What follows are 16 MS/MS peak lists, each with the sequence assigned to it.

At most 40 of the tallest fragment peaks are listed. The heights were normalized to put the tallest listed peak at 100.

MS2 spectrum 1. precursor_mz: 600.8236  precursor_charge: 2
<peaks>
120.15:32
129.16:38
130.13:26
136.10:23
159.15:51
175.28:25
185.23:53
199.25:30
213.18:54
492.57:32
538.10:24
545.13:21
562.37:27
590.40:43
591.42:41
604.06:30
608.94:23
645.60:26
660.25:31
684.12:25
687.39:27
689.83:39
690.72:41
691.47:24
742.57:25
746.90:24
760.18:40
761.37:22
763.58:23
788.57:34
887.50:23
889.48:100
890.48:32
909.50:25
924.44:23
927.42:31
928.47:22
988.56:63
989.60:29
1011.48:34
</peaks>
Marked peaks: 175.28 -> y1 | 185.23 -> a2 | 213.18 -> b2 | 687.39 -> y5 | 788.57 -> y6 | 889.48 -> y7 | 890.48 -> y7 M+1 | 988.56 -> y8 | 989.60 -> y8 M+1
Ranking:
1) VLVTTNVC[+125.0477]AR (good, 90%)

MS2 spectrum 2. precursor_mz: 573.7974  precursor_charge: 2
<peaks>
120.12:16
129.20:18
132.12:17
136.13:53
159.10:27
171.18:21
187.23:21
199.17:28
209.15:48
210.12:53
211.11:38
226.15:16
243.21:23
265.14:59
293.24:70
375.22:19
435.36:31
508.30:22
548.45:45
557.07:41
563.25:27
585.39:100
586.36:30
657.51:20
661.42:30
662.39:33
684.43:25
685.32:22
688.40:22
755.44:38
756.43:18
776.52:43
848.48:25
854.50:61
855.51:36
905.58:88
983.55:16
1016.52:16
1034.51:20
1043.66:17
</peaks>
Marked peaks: 129.20 -> y1-H2O | 265.14 -> a2 | 293.24 -> b2 or y4^2 | 375.22 -> y2 | 585.39 -> y4 | 586.36 -> y4 M+1 | 684.43 -> y5 | 755.44 -> y6 | 756.43 -> y6 M+1 | 854.50 -> y7 | 855.51 -> y7 M+1 | 983.55 -> y8
Ranking:
1) YEVAVPLC[+125.0477]K (good, 90%)

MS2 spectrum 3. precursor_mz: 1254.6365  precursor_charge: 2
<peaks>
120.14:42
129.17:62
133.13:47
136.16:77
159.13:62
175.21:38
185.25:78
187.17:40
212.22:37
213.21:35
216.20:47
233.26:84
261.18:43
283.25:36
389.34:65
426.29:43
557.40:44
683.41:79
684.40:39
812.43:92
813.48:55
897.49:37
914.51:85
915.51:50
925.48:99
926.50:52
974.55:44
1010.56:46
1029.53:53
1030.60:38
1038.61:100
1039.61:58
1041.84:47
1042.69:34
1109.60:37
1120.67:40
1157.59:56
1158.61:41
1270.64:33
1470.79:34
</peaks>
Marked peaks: 175.21 -> y1 | 426.29 -> b4 | 557.40 -> y5 | 683.41 -> b6 | 684.40 -> b6 M+1 | 812.43 -> b7 | 813.48 -> b7 M+1 | 897.49 -> a8 or y7-NH3 | 914.51 -> y7 | 915.51 -> y7 M+1 | 925.48 -> b8 | 926.50 -> b8 M+1 | 1010.56 -> a9 | 1029.53 -> y8 | 1030.60 -> y8 M+1 | 1038.61 -> b9 | 1039.61 -> b9 M+1 | 1109.60 -> b10 | 1157.59 -> y9 | 1158.61 -> y9 M+1 | 1270.64 -> y10 | 1470.79 -> y12
Ranking:
1) [-17.0265]-QNLSKEELIAELQDC[+125.0477]EGLIVR (good, 90%)
Source protein: D-3-phosphoglycerate dehydrogenase (PHGDH, O43175) | Taxon: Homo sapiens

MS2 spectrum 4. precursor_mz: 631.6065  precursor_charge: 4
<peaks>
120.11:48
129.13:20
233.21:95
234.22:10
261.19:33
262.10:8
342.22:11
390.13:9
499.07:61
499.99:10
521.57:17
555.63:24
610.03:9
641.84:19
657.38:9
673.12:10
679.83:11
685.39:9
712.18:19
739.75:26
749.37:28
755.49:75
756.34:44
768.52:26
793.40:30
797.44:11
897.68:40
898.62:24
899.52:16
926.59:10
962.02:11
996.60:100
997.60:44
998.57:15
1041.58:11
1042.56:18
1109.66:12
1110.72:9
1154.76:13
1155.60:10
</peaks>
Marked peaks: 120.11 -> imm(F) | 233.21 -> a2 | 261.19 -> b2 | 390.13 -> b3 | 499.07 -> y8^2 | 555.63 -> y9^2 | 657.38 -> y5 | 755.49 -> y18^3 or b12-H2O^2 | 897.68 -> y14^2 | 962.02 -> y15^2 | 996.60 -> y8 | 997.60 -> y8 M+1 | 1109.66 -> y9
Ranking:
1) FLEVIKPFC[+125.0477]VILPEIQKPER (good, 90%)
Source protein: Protein transport protein Sec61 subunit alpha isoform 1 (SEC61A1, P61619) | Taxon: Homo sapiens

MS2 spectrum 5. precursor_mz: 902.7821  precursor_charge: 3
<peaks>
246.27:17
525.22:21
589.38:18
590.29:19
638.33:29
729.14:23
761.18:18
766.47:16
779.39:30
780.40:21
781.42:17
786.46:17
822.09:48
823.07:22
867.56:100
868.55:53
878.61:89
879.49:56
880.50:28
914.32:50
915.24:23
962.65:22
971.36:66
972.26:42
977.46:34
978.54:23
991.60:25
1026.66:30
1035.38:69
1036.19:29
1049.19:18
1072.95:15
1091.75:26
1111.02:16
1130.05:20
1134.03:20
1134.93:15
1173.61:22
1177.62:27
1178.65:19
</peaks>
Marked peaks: 246.27 -> y2 | 525.22 -> b4 | 638.33 -> b5 | 729.14 -> y13^2 | 766.47 -> b6 or y21^3 | 786.46 -> y7 or y14^2 | 822.09 -> y15^2 | 878.61 -> y16^2 | 914.32 -> y17^2 | 971.36 -> y18^2 | 1035.38 -> y19^2 | 1091.75 -> y20^2 | 1173.61 -> b21^2
Ranking:
1) [-17.0265]-QC[+125.0477]ANLQNAIADAEQRGELALKDAR (good, 90%)
Source protein: Keratin, type II cytoskeletal 5 (KRT5, P13647) | Taxon: Homo sapiens

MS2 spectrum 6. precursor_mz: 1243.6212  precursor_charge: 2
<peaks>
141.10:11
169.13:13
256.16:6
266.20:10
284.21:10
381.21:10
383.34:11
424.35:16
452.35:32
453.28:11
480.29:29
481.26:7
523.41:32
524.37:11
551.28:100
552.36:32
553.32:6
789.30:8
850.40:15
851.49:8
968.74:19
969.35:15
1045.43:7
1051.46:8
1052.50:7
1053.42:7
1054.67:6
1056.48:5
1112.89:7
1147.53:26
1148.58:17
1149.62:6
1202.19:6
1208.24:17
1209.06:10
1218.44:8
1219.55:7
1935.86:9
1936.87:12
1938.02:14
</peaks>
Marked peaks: 141.10 -> a2 | 169.13 -> b2 | 266.20 -> b3 | 424.35 -> a4 | 452.35 -> b4 | 453.28 -> b4 M+1 | 523.41 -> a5 | 551.28 -> b5 | 552.36 -> b5 M+1 | 850.40 -> y7 or b8 | 968.74 -> y18^2 | 1054.67 -> b10 | 1147.53 -> y10 | 1148.58 -> y10 M+1 | 1208.24 -> y22^2 | 1218.44 -> y11 | 1219.55 -> y11 M+1 | 1935.86 -> y18 | 1936.87 -> y18 M+1
Ranking:
1) APPWVPAMGFTLAPSLGC[+125.0477]FVGSR (good, 90%)
Source protein: Translocator protein (TSPO, P30536) | Taxon: Homo sapiens

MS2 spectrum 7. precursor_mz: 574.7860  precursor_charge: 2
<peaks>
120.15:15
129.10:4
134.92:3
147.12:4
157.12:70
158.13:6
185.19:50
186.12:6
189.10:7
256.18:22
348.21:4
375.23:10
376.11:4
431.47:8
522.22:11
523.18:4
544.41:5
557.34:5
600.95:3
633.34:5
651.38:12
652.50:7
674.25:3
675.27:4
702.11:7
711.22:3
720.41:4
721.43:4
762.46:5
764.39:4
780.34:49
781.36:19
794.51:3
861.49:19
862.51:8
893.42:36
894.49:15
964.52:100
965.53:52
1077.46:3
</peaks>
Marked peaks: 120.15 -> imm(F) | 129.10 -> y1-H2O | 147.12 -> y1 | 157.12 -> a2 | 185.19 -> b2 | 256.18 -> b3 | 375.23 -> y2 | 522.22 -> y3 | 523.18 -> y3 M+1 | 633.34 -> y4-H2O | 651.38 -> y4 | 762.46 -> y5-H2O | 780.34 -> y5 | 781.36 -> y5 M+1 | 893.42 -> y6 | 894.49 -> y6 M+1 | 964.52 -> y7 | 965.53 -> y7 M+1 | 1077.46 -> y8
Ranking:
1) ALAIEEFC[+125.0477]K (good, 90%)
Source protein: Palmitoyl-protein thioesterase ABHD10, mitochondrial (ABHD10, Q9NUJ1) | Taxon: Homo sapiens

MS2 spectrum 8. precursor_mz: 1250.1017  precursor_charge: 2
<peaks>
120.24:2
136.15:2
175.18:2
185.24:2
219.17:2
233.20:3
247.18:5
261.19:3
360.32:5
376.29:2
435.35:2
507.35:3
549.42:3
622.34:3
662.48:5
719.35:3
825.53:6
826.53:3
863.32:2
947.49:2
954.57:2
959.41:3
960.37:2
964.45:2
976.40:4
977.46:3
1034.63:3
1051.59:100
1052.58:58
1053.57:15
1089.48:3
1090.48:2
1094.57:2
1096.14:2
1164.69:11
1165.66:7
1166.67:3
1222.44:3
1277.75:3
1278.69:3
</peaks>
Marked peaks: 120.24 -> imm(F) | 136.15 -> imm(Y) | 175.18 -> y1 | 219.17 -> a2 | 247.18 -> b2 | 360.32 -> b3 | 435.35 -> y3 | 507.35 -> b4 | 549.42 -> y4 | 622.34 -> b5 | 662.48 -> y5 | 719.35 -> b6-NH3 | 825.53 -> y6 | 826.53 -> y6 M+1 | 947.49 -> b7-NH3 | 954.57 -> y7 | 964.45 -> b7 | 1034.63 -> y8-NH3 | 1051.59 -> y8 | 1052.58 -> y8 M+1 | 1164.69 -> y9 | 1165.66 -> y9 M+1 | 1222.44 -> b9 | 1277.75 -> y10 | 1278.69 -> y10 M+1
Ranking:
1) VFIM[+15.9949]DNC[+125.0477]EELIPEYLNFIR (good, 90%)
Source protein: Heat shock protein HSP 90-alpha (HSP90AA1, P07900) | Taxon: Homo sapiens

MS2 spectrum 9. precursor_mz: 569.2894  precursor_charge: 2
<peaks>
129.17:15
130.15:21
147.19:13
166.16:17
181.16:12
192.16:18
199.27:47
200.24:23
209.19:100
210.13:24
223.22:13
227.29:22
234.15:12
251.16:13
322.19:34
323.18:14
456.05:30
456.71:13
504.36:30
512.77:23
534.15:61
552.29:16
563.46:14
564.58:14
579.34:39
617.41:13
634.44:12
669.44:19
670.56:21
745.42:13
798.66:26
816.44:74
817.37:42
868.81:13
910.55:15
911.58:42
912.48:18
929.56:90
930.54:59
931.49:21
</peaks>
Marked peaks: 129.17 -> y1-H2O | 130.15 -> y1-NH3 | 147.19 -> y1 | 181.16 -> a2 | 192.16 -> b2-NH3 | 209.19 -> b2 | 322.19 -> b3 | 504.36 -> y3 | 534.15 -> y8^2 | 617.41 -> y4 | 634.44 -> b6 | 745.42 -> y5 | 816.44 -> y6 | 817.37 -> y6 M+1 | 929.56 -> y7 | 930.54 -> y7 M+1
Ranking:
1) AHIAQLC[+125.0477]EK (good, 90%)

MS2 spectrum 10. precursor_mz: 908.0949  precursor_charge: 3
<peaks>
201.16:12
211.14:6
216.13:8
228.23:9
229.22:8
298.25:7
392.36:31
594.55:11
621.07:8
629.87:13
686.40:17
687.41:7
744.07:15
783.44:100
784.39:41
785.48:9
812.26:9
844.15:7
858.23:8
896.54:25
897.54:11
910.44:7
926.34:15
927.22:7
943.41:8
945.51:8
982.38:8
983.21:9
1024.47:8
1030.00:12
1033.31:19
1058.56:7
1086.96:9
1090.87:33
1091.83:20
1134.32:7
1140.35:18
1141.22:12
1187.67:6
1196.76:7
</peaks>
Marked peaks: 201.16 -> a2 | 211.14 -> b2-H2O | 298.25 -> b3-H2O | 812.26 -> y12^2 | 910.44 -> y7 | 926.34 -> y13^2 | 982.38 -> y14^2 | 1033.31 -> y15^2 | 1090.87 -> y16^2 | 1140.35 -> y17^2
Ranking:
1) EVSQVDTIC[+125.0477]EC[+125.0477]LLEHEEQVLR (good, 90%)
Source protein: Nuclear pore complex protein Nup133 (NUP133, Q8WUM0) | Taxon: Homo sapiens

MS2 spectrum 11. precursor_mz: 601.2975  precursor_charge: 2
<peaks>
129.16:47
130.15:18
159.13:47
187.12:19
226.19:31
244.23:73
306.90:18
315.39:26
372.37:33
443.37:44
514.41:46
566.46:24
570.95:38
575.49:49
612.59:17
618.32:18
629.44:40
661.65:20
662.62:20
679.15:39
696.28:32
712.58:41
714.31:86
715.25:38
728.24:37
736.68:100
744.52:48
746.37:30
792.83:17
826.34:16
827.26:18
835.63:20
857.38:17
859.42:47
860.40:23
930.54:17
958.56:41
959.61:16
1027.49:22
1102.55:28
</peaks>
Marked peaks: 129.16 -> a2 | 187.12 -> y2-NH3 | 226.19 -> b3-H2O | 244.23 -> b3 | 315.39 -> a4 | 566.46 -> b6-H2O | 618.32 -> y5 | 746.37 -> y6 | 859.42 -> y7 | 860.40 -> y7 M+1 | 958.56 -> y8 | 959.61 -> y8 M+1 | 1027.49 -> y9-H2O or a10 | 1102.55 -> y10
Ranking:
1) VGSVLQEGC[+125.0477]GK (good, 90%)
Source protein: Succinate dehydrogenase [ubiquinone] flavoprotein subunit, mitochondrial (SDHA, P31040) | Taxon: Homo sapiens

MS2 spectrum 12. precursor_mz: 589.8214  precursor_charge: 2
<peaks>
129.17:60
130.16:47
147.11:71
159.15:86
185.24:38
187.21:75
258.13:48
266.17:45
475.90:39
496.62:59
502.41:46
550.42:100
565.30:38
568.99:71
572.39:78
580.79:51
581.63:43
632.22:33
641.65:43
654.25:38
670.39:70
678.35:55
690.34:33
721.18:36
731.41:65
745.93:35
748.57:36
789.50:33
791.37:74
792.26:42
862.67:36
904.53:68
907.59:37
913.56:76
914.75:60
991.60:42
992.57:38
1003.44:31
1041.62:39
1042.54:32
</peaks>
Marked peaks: 129.17 -> y1-H2O | 147.11 -> y1 | 266.17 -> b2 | 565.30 -> b4 | 580.79 -> prec-H2O^2 | 678.35 -> b5 | 791.37 -> b6 | 792.26 -> b6 M+1 | 904.53 -> b7 | 913.56 -> y7 | 1041.62 -> y8 | 1042.54 -> y8 M+1
Ranking:
1) HQAC[+125.0477]LLLQK (good, 90%)
Source protein: Myb-binding protein 1A (MYBBP1A, Q9BQG0) | Taxon: Homo sapiens

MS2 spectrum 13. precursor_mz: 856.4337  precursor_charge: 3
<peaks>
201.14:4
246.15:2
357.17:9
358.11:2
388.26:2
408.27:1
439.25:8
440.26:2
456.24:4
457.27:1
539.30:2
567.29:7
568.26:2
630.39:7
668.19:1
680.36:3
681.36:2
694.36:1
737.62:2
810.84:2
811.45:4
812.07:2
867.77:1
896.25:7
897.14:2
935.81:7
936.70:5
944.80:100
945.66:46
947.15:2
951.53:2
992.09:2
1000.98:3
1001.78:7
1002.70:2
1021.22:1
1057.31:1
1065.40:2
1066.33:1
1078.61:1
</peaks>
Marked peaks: 388.26 -> y3 | 439.25 -> b3 | 440.26 -> b3 M+1 | 567.29 -> b4 | 568.26 -> b4 M+1 | 680.36 -> b5 | 681.36 -> b5 M+1 | 737.62 -> y13^2 | 810.84 -> y14^2 | 896.25 -> y16^2 | 944.80 -> y17^2 | 1000.98 -> y18^2 | 1065.40 -> y19^2
Ranking:
1) [-17.0265]-QVC[+125.0477]QLPGLFSYAQHIASIDGRR (good, 90%)
Source protein: Mitochondrial carrier homolog 2 (MTCH2, Q9Y6C9) | Taxon: Homo sapiens

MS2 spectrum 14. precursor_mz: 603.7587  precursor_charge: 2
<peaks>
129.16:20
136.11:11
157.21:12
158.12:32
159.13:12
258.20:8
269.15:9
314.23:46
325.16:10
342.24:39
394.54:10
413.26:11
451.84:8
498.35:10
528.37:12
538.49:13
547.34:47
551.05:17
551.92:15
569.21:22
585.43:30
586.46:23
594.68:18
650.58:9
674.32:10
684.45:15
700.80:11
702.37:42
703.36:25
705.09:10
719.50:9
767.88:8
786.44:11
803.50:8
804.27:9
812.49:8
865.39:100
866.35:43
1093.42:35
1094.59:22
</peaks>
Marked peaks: 129.16 -> y1-H2O | 136.11 -> imm(Y) | 258.20 -> y2-H2O | 314.23 -> a2 | 325.16 -> b2-NH3 | 342.24 -> b2 | 413.26 -> y3 | 528.37 -> y4 | 547.34 -> y8^2 | 594.68 -> prec-H2O^2 | 702.37 -> y6 | 703.36 -> y6 M+1 | 865.39 -> y7 | 866.35 -> y7 M+1 | 1093.42 -> y8 | 1094.59 -> y8 M+1
Ranking:
1) LC[+125.0477]YSSDHEK (good, 90%)
Source protein: Glutathione S-transferase Mu 3 (GSTM3, P21266) | Taxon: Homo sapiens

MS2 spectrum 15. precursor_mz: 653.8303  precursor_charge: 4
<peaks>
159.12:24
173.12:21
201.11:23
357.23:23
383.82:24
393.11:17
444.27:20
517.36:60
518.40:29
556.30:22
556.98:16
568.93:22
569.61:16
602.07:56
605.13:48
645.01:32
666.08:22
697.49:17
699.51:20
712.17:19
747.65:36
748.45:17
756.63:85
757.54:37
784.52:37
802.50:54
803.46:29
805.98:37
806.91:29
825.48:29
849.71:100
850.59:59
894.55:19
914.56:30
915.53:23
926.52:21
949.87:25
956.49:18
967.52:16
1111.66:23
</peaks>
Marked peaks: 357.23 -> y3 | 444.27 -> y4 | 517.36 -> b5 | 697.49 -> b7-H2O | 699.51 -> y10^2 or y17^3 | 756.63 -> y11^2 | 784.52 -> b8-H2O | 802.50 -> b8 | 803.46 -> b8 M+1 | 805.98 -> y12^2 | 849.71 -> y13^2 | 949.87 -> y15^2 | 956.49 -> y7
Ranking:
1) KGIAFPTSISVNNC[+125.0477]VC[+125.0477]HFSPLK (good, 90%)
Source protein: Proliferation-associated protein 2G4 (PA2G4, Q9UQ80) | Taxon: Homo sapiens

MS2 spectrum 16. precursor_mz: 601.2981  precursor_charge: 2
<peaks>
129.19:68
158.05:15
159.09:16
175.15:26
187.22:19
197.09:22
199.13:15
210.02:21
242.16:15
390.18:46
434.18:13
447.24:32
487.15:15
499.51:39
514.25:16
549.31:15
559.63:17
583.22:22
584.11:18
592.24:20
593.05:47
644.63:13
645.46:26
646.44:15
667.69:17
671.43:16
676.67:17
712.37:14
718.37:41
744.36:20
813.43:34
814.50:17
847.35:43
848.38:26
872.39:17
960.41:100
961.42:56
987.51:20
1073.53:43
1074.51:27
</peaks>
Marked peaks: 158.05 -> y1-NH3 | 175.15 -> y1 | 242.16 -> b2 | 514.25 -> y3-H2O or b8^2 | 592.24 -> prec-H2O^2 | 718.37 -> y5 | 847.35 -> y6 | 848.38 -> y6 M+1 | 960.41 -> y7 | 961.42 -> y7 M+1 | 1073.53 -> y8 | 1074.51 -> y8 M+1
Ranking:
1) KLLEGEEC[+125.0477]R (good, 90%)

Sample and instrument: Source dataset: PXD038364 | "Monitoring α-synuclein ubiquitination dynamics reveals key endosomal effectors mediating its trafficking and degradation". The biological source of the sample is Homo sapiens. The digest was prepared with trypsin. MS2 resolution: low (0.5 m/z tolerance).